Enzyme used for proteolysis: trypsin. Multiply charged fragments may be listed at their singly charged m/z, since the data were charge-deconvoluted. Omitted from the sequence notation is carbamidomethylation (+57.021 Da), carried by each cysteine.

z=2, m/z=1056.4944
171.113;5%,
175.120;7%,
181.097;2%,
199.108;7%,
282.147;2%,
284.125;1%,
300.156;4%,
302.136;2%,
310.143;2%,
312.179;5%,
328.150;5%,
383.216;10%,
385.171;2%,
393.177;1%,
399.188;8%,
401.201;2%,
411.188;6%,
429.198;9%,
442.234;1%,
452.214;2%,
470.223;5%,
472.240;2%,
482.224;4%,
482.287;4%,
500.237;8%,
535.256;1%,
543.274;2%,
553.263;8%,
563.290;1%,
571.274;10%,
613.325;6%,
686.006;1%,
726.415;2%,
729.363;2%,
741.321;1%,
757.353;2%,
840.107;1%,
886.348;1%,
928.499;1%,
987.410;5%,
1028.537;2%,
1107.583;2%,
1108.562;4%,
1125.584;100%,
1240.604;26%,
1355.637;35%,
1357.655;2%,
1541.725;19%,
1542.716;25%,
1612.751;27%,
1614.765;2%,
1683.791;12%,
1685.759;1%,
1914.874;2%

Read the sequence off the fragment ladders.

Precursor m/z = 1056.4944, charge = 2+, neutral mass = 2110.974 Da.

y series, read from the C-terminus, beginning at water plus a proton (19.018):
y1 175.120: +156.102 = R
y2 312.179: +137.059 = H
y3 383.216: +71.037 = A
y4 482.287: +99.071 = V
y5 613.325: +131.038 = M
y6 726.415: +113.090 = L/I
y ion 1028.537: +302.122 = unidentified residues
y ion 1125.584: +97.047 = P
y ion 1240.604: +115.020 = D
y ion 1355.637: +115.033 = D
y ion 1541.725: +186.088 = W
y ion 1612.751: +71.026 = A
y ion 1683.791: +71.040 = A
Step from the last y ion to MH+: 428.19 = unidentified residues

We read the b series from the N-terminus, starting from a proton (1.007):
b2 199.108: +198.101 = perhaps P + T (order unknown)
b3 300.156: +101.048 = T
b4 429.198: +129.042 = E
b5 500.237: +71.039 = A
b6 571.274: +71.037 = A
b7 757.353: +186.079 = W
b9 987.410: +230.057 = tentatively D + D

Reading, N- to C-terminus: [198.101 Da]TEAAWDDP[302.122 Da]LMVAHR (unresolved stretches are given as masses). L = Leu or Ile.

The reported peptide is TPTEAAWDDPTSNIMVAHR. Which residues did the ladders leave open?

The gap of 198.101 is TP, calculated 198.100.
The gap of 302.122 is TSN, calculated 302.123.
The peptide's calculated mass is 2110.974 Da.

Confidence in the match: very high, 99%
Fragment matches:
171.113	a2
175.120	y1
181.097	b2-H2O
199.108	b2
282.147	b3-H2O
284.125	int TEA-H2O
300.156	b3
302.136	int TEA
310.143	int PTE-H2O
312.179	y2
328.150	int PTE
383.216	y3
399.188	int PTEA
401.201	a4
411.188	b4-H2O
429.198	b4
470.223	int PTEAA
472.240	a5
482.224	b5-H2O
482.287	y4
500.237	b5
543.274	a6
553.263	b6-H2O
563.290	y10++
571.274	b6
613.325	y5
726.415	y6
729.363	a7
757.353	b7
987.410	b9
1028.537	y9
1107.583	y10-H2O
1108.562	y10-NH3
1125.584	y10
1240.604	y11
1355.637	y12
1541.725	y13
1542.716	y13 iso1
1612.751	y14
1683.791	y15